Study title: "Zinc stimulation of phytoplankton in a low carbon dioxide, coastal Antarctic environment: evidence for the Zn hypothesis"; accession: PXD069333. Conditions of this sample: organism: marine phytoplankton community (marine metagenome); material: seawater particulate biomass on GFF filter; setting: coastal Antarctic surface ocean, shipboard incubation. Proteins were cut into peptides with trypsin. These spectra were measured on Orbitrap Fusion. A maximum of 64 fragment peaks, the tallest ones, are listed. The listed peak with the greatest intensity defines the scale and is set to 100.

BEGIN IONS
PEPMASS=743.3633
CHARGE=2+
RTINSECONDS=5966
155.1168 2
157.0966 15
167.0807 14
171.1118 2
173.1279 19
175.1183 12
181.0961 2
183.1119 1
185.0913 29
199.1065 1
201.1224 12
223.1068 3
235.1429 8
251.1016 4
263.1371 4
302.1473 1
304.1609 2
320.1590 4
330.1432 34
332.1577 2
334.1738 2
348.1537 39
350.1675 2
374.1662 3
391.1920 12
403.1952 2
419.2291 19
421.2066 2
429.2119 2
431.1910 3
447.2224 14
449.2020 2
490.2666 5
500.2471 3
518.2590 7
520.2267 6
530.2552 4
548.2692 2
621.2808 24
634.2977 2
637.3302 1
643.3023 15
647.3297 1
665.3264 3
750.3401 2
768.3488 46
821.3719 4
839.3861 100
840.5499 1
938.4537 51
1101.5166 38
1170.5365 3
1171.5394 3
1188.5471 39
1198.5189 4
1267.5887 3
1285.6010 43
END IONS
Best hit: VTPSYVAFTESER
Confidence: secure
Lower-ranked matches: none
Modified residues: none | Formula: C66H100N16O23 | Calculated monoisotopic mass: 1484.7147 Da | Precursor mass error: -1.8 ppm | Matched intensity: 95% | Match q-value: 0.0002 | Order not shown by the fragments: V1-T2, T9-E10
Identified fragments: [(175.12, "y1"), (304.16, "y2"), (391.19, "y3"), (621.28, "y5"), (768.35, "y6"), (839.39, "y7"), (938.45, "y8"), (1101.52, "y9"), (1188.55, "y10"), (1285.60, "y11"), (643.30, "y11^2+"), (201.12, "b2"), (548.27, "b5"), (374.17, "y3-NH3"), (750.34, "y6-H2O"), (821.37, "y7-H2O"), (1170.54, "y10-H2O"), (1267.59, "y11-H2O"), (634.30, "y11-H2O^2+"), (183.11, "b2-H2O"), (530.26, "b5-H2O"), (173.13, "a2"), (157.10, "internal PS-CO"), (167.08, "internal PS-H2O"), (171.11, "internal VA"), (181.10, "internal TP-H2O"), (185.09, "internal PS"), (199.11, "internal TP"), (223.11, "internal SY-CO"), (235.14, "internal YV-CO"), (251.10, "internal SY"), (263.14, "internal YV"), (302.15, "internal AFT-H2O"), (320.16, "internal AFT"), (330.14, "internal PSY-H2O"), (332.16, "internal SYV-H2O"), (334.17, "internal YVA"), (348.15, "internal PSY"), (350.17, "internal SYV"), (419.23, "internal VAFT"), (421.21, "internal SYVA"), (447.22, "internal PSYV"), (449.20, "internal TPSY"), (518.26, "internal PSYVA"), (665.33, "internal PSYVAF"), (1171.54, "y10-H2O isotope")]